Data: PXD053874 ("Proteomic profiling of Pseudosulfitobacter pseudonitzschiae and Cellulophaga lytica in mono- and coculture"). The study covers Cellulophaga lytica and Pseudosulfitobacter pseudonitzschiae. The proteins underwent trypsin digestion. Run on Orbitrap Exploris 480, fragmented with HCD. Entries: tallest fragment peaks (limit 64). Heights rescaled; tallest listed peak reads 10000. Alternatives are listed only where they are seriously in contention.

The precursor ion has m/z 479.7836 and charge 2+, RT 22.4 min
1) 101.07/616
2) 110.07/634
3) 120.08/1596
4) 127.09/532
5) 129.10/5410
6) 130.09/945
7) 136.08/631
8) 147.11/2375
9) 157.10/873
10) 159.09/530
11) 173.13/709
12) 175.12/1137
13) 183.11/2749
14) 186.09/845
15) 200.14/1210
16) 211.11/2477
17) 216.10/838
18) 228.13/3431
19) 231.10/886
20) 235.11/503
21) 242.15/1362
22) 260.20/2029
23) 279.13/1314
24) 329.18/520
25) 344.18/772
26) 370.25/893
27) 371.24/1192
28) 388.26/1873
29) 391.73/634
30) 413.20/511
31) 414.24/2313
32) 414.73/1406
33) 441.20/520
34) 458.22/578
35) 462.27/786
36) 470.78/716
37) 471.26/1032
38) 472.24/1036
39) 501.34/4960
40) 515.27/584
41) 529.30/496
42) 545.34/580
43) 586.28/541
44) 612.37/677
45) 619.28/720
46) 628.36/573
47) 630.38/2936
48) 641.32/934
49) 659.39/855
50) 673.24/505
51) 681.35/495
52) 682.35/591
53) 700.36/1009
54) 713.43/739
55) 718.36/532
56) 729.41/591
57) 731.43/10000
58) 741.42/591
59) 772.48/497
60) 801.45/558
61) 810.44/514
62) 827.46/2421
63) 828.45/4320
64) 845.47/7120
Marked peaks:
  731.43 y6+
  845.47 y7+
  129.10 y1-H2O+
  501.34 y4+
  828.45 y7-NH3+
  228.13 b2+
  630.38 y5+
  211.11 b2-NH3+
  827.46 y7-H2O+
  147.11 y1+
  414.24 y7-H2O++
  260.20 y2+
  388.26 y3+
  414.73 y7-NH3++
  242.15 int. LQ
  200.14 a2+
  472.24 int. TELQ
  130.09 y1-NH3+
  370.25 y3-H2O+
  231.10 int. TE
  216.10 int. NT
  344.18 int. TEL
  470.78 prec-H2O++
  612.37 y5-H2O+
  101.07 imm. Q
  682.35 b6-NH3+
  458.22 b4+
  329.18 b3+
  441.20 b4-NH3+
  681.35 b6-H2O+
Call: LNTELQLK
Estimated confidence: 0.99
Other contenders: none
Mods: none
Calculated mass: 957.5495 Da
Error: +3.3 ppm
Share of listed intensity explained: 71%
Protein: histidine kinase (Celly_3142, F0RE04)
Neutral mass: 957.553 Da
Stretches of unproven order: none